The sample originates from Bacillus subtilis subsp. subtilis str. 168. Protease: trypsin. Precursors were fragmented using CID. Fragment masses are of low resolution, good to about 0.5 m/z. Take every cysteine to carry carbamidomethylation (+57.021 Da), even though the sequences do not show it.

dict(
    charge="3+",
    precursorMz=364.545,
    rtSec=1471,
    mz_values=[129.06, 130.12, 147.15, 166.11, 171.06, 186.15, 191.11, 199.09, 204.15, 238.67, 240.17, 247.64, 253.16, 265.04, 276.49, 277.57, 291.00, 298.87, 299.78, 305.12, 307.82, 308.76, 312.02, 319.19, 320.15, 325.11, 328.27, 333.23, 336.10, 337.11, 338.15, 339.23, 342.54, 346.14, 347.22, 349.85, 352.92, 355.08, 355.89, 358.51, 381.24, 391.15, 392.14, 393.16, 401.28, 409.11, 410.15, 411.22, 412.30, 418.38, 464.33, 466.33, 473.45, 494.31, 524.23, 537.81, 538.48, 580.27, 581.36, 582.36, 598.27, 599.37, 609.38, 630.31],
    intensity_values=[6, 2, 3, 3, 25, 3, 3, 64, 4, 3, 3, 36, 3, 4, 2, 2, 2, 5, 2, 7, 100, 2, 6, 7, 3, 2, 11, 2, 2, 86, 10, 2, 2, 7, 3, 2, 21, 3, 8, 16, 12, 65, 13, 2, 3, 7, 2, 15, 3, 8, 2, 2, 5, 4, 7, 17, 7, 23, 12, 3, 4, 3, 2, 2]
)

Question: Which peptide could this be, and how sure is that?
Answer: QQILDLPHK
Estimated probability: 98%

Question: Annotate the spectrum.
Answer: 147.15 [y1] | 247.64 [y4++] | 352.92 [y6-H2O++] | 358.51 [precursor-H2O+++] | 381.24 [y3] | 418.38 [y7++] | 494.31 [y4] | 580.27 [b5-H2O] | 598.27 [b5] | 609.38 [y5]

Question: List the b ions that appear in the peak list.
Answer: b5.

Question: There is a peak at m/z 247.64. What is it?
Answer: That's y4++ at m/z 247.64, in other words the last 4 residues (LPHK), charge 2+.